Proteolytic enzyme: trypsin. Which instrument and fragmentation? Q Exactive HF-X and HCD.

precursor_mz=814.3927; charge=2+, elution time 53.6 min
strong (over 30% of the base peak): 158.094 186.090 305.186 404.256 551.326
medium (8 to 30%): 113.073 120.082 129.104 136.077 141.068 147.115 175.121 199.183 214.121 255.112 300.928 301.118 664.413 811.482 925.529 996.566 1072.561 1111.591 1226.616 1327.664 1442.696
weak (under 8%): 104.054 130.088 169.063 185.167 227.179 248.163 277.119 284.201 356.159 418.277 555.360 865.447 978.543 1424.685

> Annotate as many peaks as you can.
147.115 -> y1 +K, 248.163 -> y2 +T, 305.186 -> y3 +G, 404.256 -> y4 +V, 551.326 -> y5 +F, 664.413 -> y6 +L, 811.482 -> y7 +F, 925.529 -> y8 +N, 996.566 -> y9 +A, 1111.591 -> y10 +D, 1226.616 -> y11 +D, 1327.664 -> y12 +T, 1442.696 -> y13 +S(fo), 186.090 -> b2 +NA, 301.118 -> b3 +S(fo), 129.104 -> y1-H2O, 130.088 -> y1-NH3, 1424.685 -> y13-H2O, 169.063 -> b2-NH3, 158.094 -> a2, 120.082 -> Imm-F

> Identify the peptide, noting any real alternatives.
- NAS(fo)TDDANFLFVGTK 90%

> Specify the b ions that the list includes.
b2 and b3.

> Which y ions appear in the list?
y1, y2, y3, y4, y5, y6, y7, y8, y9, y10, y11, y12 and y13.